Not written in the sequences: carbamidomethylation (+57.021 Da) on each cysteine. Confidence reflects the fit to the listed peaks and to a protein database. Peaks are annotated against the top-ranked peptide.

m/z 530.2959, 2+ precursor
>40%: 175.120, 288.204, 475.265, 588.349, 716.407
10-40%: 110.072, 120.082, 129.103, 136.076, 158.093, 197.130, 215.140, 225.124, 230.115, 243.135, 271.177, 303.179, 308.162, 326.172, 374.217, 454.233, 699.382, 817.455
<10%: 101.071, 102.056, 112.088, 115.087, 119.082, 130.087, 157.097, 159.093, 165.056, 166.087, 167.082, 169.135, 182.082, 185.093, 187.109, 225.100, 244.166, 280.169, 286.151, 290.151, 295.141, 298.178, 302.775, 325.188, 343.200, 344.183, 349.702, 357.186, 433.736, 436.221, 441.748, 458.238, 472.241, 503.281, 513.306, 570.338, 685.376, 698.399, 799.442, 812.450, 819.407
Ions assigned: 175.120 is y1 | 303.179 is y3 | 374.217 is y4 | 475.265 is y5 | 588.349 is y6 | 716.407 is y7 | 817.455 is y8 | 243.135 is b2 | 344.183 is b3 | 472.241 is b4 | 158.093 is y1-17 | 286.151 is y3-17 | 357.186 is y4-17 | 458.238 is y5-17 | 570.338 is y6-18 | 698.399 is y7-18 | 699.382 is y7-17 | 349.702 is y7-18(2+) | 799.442 is y8-18 | 225.124 is b2-18 | 326.172 is b3-18 | 454.233 is b4-18 | 215.140 is a2 | 230.115 is internal-TQ | 325.188 is internal-TQI-18 | 343.200 is internal-TQI | 101.071 is imm. Q | 112.088 is imm. R-17
Candidates: {"[+27.9949]-ITTQITAGAR": "good, 90%"}
PTMs: formylation on the N-terminus | Formula: C44H78N14O16 | Error: +4.9 ppm | Cleavages seen: 7 of 9 | Neutral mass: 1058.577 Da | Order not shown by the fragments: I1-T2, G8-A9

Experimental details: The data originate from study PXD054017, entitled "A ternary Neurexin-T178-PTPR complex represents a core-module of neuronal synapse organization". Species in the dataset: Mus musculus and Rattus norvegicus. Digestion enzyme: trypsin. The fragmentation method was HCD.